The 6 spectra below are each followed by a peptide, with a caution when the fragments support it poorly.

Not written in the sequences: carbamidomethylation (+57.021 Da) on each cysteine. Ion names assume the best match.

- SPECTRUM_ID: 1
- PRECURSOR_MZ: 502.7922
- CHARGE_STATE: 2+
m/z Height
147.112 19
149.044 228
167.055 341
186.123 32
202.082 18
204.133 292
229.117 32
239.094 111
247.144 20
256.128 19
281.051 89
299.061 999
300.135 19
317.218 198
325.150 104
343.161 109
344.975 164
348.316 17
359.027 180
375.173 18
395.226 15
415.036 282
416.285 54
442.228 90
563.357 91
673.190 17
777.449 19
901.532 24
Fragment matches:
| m/z | ion |
|---|---|
| 147.112 | y1 |
| 204.133 | y2 |
| 317.218 | y3 |
| 416.285 | y4 |
| 563.357 | y5 |
| 229.117 | b2 |
| 343.161 | b3 |
| 442.228 | b4 |
| 186.123 | y2-H2O |
| 325.150 | b3-H2O |
Putative peptide: [+27.9949]-ISNVFVIGK
Estimated probability: 80%
Alternative assignments: IS[+27.9949]NVFVIGK [10%]
Positional isomers that this scan does not fully resolve.
Source protein: Small ribosomal subunit protein eS4 (rps-4, Q9N3X2)

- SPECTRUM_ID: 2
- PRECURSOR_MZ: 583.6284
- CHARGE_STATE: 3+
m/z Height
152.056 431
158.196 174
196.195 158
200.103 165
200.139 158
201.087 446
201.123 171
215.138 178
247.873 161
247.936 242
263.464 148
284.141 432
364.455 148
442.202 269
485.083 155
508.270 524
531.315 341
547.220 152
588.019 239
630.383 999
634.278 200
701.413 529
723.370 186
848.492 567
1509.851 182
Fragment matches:
| m/z | ion |
|---|---|
| 531.315 | y5 |
| 630.383 | y6 |
| 701.413 | y7 |
| 848.492 | y8 |
| 200.103 | b2 |
| 442.202 | b4 |
| 200.139 | y2-H2O |
| 201.123 | y2-NH3 |
| 201.087 | internal-AE |
Putative peptide: AQNQEQAEFAVEAIAK via the M+2 peak
Estimated probability: 90%
Alternative assignments: n/a
Calculated monoisotopic mass: 1745.8584 Da
Source protein: Myosin-11 (nmy-1, Q20641)

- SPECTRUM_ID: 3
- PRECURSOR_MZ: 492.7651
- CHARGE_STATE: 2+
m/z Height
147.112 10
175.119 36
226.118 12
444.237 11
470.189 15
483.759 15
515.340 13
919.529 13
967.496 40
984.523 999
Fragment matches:
| m/z | ion |
|---|---|
| 175.119 | y1 |
| 515.340 | y4 |
| 444.237 | y7²⁺ |
| 226.118 | b2 |
| 470.189 | b4 |
| 483.759 | precursor-H2O²⁺ |
| 984.523 | precursor |
Putative peptide: PQEDAIRR
Estimated probability: 90%
Alternative assignments: n/a
Calculated monoisotopic mass: 983.5148 Da
Error: +0.8 ppm
Source protein: Nuclear anchorage protein 1 (anc-1, Q9N4M4)

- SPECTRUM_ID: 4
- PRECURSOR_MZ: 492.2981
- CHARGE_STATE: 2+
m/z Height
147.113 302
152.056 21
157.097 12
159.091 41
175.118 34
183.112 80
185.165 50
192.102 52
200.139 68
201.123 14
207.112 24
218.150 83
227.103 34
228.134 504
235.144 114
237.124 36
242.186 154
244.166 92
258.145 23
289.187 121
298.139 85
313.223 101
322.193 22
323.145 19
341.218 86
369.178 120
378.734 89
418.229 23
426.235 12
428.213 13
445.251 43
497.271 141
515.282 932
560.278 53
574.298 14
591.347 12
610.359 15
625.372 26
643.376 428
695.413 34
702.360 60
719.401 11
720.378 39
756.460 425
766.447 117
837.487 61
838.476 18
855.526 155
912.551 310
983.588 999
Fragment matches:
| m/z | ion |
|---|---|
| 147.113 | y1 |
| 218.150 | y2 |
| 289.187 | y3 |
| 418.229 | y4 |
| 515.282 | y5 |
| 258.145 | y5²⁺ |
| 643.376 | y6 |
| 322.193 | y6²⁺ |
| 756.460 | y7 |
| 378.734 | y7²⁺ |
| 855.526 | y8 |
| 912.551 | y9 |
| 228.134 | b3 |
| 341.218 | b4 |
| 695.413 | b7 |
| 766.447 | b8 |
| 837.487 | b9 |
| 201.123 | y2-NH3 |
| 497.271 | y5-H2O |
| 625.372 | y6-H2O |
| 200.139 | a3 |
| 313.223 | a4 |
| 983.588 | precursor |
| 157.097 | internal-GV |
| 227.103 | internal-PE |
| 242.186 | internal-LK |
| 298.139 | internal-PEA |
| 369.178 | internal-PEAA |
| 426.235 | internal-KPEA |
Putative peptide: AGVLKPEAAK
Estimated probability: 99%
Alternative assignments: n/a
Calculated monoisotopic mass: 982.5811 Da
Error: +0.5 ppm
Source protein: Pyruvate carboxylase 1 (pyc-1, O17732)

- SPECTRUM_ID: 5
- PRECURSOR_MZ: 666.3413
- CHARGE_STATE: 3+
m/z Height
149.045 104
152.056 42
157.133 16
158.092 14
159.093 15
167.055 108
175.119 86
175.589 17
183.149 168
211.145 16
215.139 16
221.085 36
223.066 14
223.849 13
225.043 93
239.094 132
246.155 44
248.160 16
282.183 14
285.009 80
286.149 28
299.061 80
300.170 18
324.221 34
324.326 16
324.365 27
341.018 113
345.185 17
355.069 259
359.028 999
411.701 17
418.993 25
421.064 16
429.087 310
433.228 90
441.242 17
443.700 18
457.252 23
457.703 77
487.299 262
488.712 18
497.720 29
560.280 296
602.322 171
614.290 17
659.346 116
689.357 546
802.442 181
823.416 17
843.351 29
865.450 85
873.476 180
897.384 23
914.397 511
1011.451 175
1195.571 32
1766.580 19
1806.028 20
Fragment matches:
| m/z | ion |
|---|---|
| 175.119 | y1 |
| 487.299 | y4 |
| 602.322 | y5 |
| 689.357 | y6 |
| 345.185 | y6²⁺ |
| 802.442 | y7 |
| 873.476 | y8 |
| 614.290 | b5 |
| 914.397 | b8 |
| 457.703 | b8²⁺ |
| 1011.451 | b9 |
| 1195.571 | b11 |
| 158.092 | y1-NH3 |
| 286.149 | y2-NH3 |
| 497.720 | b9-NH3²⁺ |
| 215.139 | a2 |
| 183.149 | internal-PI-CO |
| 211.145 | internal-PI |
| 282.183 | internal-API |
Putative peptide: ELYHADNAPIAISN[+0.9840]AIQR
Estimated probability: 98%
Alternative assignments: n/a
Calculated monoisotopic mass: 1996.0014 Da
Error: +0.3 ppm
Source protein: DNA replication licensing factor MCM7 (mcm-7, O16297)

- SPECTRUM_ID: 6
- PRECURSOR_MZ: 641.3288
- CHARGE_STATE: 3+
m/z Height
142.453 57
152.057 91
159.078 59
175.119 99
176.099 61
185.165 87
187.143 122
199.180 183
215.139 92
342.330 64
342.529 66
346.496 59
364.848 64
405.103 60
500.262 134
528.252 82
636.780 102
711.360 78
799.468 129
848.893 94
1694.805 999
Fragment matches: no assignments
Putative peptide: no confident match

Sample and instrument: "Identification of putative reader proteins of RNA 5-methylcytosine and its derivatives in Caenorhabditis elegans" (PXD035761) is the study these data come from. Sample source (organism): Caenorhabditis elegans. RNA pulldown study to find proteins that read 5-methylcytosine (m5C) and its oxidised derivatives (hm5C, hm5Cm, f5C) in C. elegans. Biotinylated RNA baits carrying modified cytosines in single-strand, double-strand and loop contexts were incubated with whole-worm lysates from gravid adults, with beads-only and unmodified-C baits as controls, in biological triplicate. Digest: trypsin. Which instrument? Q Exactive. Multiply charged fragments may be listed at their singly charged m/z, since the data were charge-deconvoluted.